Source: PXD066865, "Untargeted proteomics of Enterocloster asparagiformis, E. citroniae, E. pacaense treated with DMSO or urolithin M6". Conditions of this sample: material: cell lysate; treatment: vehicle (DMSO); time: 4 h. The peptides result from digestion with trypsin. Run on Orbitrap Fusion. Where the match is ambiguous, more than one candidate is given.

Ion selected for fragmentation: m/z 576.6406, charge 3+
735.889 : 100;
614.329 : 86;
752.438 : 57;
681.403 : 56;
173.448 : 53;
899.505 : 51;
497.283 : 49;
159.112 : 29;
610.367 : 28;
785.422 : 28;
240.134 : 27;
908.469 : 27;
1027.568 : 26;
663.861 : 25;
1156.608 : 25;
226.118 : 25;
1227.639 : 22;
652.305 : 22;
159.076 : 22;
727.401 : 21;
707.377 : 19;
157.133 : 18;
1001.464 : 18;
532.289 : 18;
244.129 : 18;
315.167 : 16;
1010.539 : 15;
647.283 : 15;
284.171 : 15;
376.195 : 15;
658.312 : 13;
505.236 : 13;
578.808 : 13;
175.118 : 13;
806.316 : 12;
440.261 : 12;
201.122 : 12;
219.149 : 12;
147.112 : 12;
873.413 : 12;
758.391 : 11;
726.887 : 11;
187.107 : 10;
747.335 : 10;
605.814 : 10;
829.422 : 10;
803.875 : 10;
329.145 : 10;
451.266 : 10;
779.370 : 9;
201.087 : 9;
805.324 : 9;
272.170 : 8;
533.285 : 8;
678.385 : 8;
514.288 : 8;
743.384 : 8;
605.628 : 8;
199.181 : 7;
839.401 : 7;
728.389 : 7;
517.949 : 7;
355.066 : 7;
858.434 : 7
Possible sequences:
1) ASVGSVAEQFAALGGVHK, firm
Modifications: none
Chemical formula: C76H122N22O24
Calculated mass: 1726.9002 Da
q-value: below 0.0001
Source protein: Cof-like hydrolase (CLOSTASPAR_04012, C0D419)
Residues: 136-153
Fragment annotation:
735.889 : 100 [y15^2];
614.329 : 86 [y12^2];
752.438 : 57 [y8];
681.403 : 56 [y7];
173.448 : 53 [?];
899.505 : 51 [y9];
497.283 : 49 [y5];
159.112 : 29 [int(SV-CO)];
610.367 : 28 [y6];
785.422 : 28 [y16^2];
240.134 : 27 [b3-H2O];
908.469 : 27 [?];
1027.568 : 26 [y10];
663.861 : 25 [y13^2];
1156.608 : 25 [y11];
226.118 : 25 [int(SVG-H2O)];
1227.639 : 22 [y12];
652.305 : 22 [?];
159.076 : 22 [b2];
727.401 : 21 [?];
707.377 : 19 [y14^2];
157.133 : 18 [?];
1001.464 : 18 [?];
532.289 : 18 [?];
244.129 : 18 [int(SVG)];
315.167 : 16 [b4];
1010.539 : 15 [y10-NH3];
647.283 : 15 [?];
284.171 : 15 [y2];
376.195 : 15 [?];
658.312 : 13 [?];
505.236 : 13 [?];
578.808 : 13 [y11^2];
175.118 : 13 [?];
806.316 : 12 [?];
440.261 : 12 [y4];
201.122 : 12 [?];
219.149 : 12 [?];
147.112 : 12 [y1];
873.413 : 12 [?];
758.391 : 11 [?];
726.887 : 11 [y15-H2O^2];
187.107 : 10 [int(SV)];
747.335 : 10 [?];
605.814 : 10 [y12-NH3^2];
829.422 : 10 [?];
803.875 : 10 [?];
329.145 : 10 [int(AEQ)];
451.266 : 10 [?];
779.370 : 9 [?];
201.087 : 9 [int(AE)];
805.324 : 9 [?];
272.170 : 8 [?];
533.285 : 8 [?];
678.385 : 8 [?];
514.288 : 8 [y10^2];
743.384 : 8 [?];
605.628 : 8 [?];
199.181 : 7 [?];
839.401 : 7 [?];
728.389 : 7 [?];
517.949 : 7 [?];
355.066 : 7 [?];
858.434 : 7 [?]